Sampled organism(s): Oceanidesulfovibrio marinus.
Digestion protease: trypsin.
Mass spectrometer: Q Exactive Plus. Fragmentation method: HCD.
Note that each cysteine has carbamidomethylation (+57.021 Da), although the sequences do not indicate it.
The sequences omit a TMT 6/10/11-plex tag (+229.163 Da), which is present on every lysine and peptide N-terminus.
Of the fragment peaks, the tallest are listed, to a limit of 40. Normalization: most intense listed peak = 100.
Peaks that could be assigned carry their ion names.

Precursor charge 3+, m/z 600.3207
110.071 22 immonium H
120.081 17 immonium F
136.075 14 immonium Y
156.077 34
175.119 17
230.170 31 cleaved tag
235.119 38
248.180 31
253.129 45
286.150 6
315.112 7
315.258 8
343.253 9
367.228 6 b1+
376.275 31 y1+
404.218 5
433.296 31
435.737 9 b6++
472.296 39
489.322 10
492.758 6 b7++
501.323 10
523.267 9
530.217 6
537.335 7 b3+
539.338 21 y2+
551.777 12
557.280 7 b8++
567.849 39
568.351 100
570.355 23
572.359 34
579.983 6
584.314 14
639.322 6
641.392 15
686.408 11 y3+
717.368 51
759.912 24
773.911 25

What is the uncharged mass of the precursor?
From (m/z − 1.00728) × 3 we get 1797.940 Da.

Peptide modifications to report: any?
No, none.

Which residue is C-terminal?
Residue: lysine (K).

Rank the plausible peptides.
1. HLGFADNEFYK - 99%

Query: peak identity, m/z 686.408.
mz=686.408; ion=y3+; description=the last 3 residues (FYK), charge 1+

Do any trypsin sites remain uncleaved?
Count: 0.